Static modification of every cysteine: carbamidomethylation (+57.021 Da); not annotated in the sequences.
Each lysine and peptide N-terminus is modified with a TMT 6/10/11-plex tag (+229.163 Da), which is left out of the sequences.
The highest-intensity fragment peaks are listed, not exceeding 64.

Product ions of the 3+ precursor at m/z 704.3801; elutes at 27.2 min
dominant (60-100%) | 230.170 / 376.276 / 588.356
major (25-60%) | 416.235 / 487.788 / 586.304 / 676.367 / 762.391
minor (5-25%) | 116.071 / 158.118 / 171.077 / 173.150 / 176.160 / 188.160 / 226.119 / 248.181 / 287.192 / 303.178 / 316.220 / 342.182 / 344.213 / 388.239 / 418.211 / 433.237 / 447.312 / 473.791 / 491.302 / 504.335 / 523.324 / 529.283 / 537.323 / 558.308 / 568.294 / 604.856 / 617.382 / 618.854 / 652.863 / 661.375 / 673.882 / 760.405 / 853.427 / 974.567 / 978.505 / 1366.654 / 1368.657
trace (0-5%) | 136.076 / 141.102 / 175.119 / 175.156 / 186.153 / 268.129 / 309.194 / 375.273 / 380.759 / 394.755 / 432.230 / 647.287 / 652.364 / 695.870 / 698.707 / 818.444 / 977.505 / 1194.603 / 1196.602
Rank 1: NSKGEVYDGDPDK
Estimated confidence: 0.99
Mods: only the fixed ones | Calculated mass: 2110.1151 Da | Precursor error: +1.6 ppm | Matched intensity: 54% | Measured neutral mass: 2110.118 Da | Order not fixed by the main ion series: S2-K3, G4-E5, G9-D10
Identified fragments:
588.356 → y3
230.170 → intact tag
376.276 → y1
487.788 → b5^2
676.367 → b8^2
762.391 → b10^2
537.323 → b6^2
760.405 → y5
344.213 → b1
618.854 → b7^2
491.302 → y2
974.567 → b5
316.220 → a1
136.076 → Y immonium
394.755 → b3^2
695.870 → b9-H2O^2
698.707 → p-NH3^3

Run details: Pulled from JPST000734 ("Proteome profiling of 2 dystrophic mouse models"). Origin (species): Mus musculus. Conditions of this sample: strain: C57BL/6 background; material: tibialis anterior muscle; health: mixed: healthy and Duchenne muscular dystrophy models; time: 16 weeks of age; multiplexed genotypes: wild type, mdx, mdx52 (3 mice each); fraction: IEF fraction 36. Proteolysis: trypsin. Instrument: Q Exactive; fragmentation: HCD.